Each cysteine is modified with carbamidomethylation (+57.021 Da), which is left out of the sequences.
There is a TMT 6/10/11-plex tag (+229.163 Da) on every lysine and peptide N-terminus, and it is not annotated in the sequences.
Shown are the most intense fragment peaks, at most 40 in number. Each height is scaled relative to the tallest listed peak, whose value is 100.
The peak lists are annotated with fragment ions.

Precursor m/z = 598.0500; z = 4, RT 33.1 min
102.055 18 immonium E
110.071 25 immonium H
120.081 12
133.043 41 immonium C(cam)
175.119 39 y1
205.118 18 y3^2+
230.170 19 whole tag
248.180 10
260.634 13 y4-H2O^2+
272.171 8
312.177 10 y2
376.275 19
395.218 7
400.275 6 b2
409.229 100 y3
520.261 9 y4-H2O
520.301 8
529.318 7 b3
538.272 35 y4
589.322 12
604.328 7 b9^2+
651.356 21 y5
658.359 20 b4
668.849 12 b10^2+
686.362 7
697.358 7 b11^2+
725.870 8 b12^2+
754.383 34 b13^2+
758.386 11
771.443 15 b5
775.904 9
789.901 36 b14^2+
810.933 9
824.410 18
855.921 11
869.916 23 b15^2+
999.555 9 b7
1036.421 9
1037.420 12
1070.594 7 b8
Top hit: AVEELLDAHEGGGACIEPHR
P(correct): 99%
Runners-up: none found
Calculated monoisotopic mass: 2388.1695 Da
Precursor mass error: +0.6 ppm
Cleavages seen: 17 of 19

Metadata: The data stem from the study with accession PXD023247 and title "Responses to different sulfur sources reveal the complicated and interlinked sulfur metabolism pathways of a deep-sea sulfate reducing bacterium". The sample is from Oceanidesulfovibrio marinus. Conditions of this sample: run type: fraction series; strain: CS1; material: cells. Digestion of the proteins employed trypsin. The spectra come from Q Exactive Plus, and fragmentation was by HCD.